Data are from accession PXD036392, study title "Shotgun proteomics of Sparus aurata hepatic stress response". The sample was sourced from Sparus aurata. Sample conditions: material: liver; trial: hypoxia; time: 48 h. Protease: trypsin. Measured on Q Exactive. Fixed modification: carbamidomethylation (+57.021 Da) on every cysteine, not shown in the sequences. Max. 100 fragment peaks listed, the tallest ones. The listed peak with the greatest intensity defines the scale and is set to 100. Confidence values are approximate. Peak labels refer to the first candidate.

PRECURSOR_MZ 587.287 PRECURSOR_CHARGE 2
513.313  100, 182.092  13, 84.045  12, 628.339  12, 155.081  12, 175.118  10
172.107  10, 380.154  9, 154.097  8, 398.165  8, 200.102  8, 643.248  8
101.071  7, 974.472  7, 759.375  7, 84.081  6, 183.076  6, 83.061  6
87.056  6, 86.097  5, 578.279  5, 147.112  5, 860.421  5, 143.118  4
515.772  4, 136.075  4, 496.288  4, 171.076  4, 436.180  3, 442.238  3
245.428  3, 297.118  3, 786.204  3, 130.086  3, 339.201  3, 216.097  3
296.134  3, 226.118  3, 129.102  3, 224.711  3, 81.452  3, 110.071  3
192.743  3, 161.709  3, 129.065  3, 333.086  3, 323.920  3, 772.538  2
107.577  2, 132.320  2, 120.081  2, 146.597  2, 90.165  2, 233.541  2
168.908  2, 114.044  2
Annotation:
y_1 +R 175.118
y_4 +PQL 513.313
y_5 +D 628.339
y_6 +M 759.375
y_7 +T 860.421
y_8 +N 974.472
b_2 +QA 200.102
y_4-NH3 496.288
b_2-H2O 182.092
b_2-NH3 183.076
b_3-H2O 296.134
b_3-NH3 297.118
b_4-NH3 398.165
b_6-H2O 643.248
a_1 101.071
a_2 172.107
precursor-H2O++ 578.279
int. NT 216.097
int. PQ 226.118
int. PQL 339.201
imm Q-NH3 84.045
imm L/I 86.097
imm N 87.056
Best hit: QANTMDPQLR
Est. probability: 0.99
Formula: C47H80N16O17S
Explained intensity: 67%
Backbone bonds with an ion: 6 of 9
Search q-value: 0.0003
Source protein: Fatty acid synthase (FASN, A0A671VFH0)
Protein positions: 71-80
Neutral mass: 1172.559 Da